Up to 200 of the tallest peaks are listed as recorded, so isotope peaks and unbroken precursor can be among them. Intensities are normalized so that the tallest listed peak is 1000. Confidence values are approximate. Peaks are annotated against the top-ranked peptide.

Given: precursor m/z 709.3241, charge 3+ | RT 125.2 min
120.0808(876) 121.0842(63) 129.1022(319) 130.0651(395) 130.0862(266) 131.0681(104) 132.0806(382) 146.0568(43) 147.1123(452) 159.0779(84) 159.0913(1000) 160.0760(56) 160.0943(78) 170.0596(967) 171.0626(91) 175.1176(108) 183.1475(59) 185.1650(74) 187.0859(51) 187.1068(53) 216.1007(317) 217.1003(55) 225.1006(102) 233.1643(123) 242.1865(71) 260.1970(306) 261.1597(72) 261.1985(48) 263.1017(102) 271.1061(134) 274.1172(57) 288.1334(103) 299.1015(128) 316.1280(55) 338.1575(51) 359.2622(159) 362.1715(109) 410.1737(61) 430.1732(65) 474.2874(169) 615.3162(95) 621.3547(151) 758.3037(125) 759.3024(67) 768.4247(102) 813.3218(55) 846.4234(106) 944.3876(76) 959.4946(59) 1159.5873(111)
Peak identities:
ion	m/z
y1	147.11
y2	260.20
y3	359.26
y4	474.29
y5	621.35
y6	768.42
b2	316.13
b7	944.39
y1-H2O	129.10
y1-NH3	130.09
y2-H2O	242.19
a2	288.13
int. FD	263.10
int. FDV	362.17
imm F	120.08
imm W	159.09
imm F M+1	121.08
imm W M+1	160.09
y2 M+1	261.20
Best candidate: WEQNRDDEGNNFFDVLK [confident]
Modifications: none
Precursor mass error: +0.2 ppm
Share of listed intensity explained: 51%
Backbone bonds with an ion: 8 of 16
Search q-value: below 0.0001
Protein: Amidohydrolase/metallopeptidase (PMI0287, B4EUM2)
Measured neutral mass: 2124.950 Da

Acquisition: Species listed for the study: Candida albicans and Proteus mirabilis HI4320. Experimental condition: strain: HI4320; medium: KBM cell culture medium; treatment: none (unconditioned medium); time: 5 h. For digestion, trypsin was used. Source instrument: Q Exactive HF.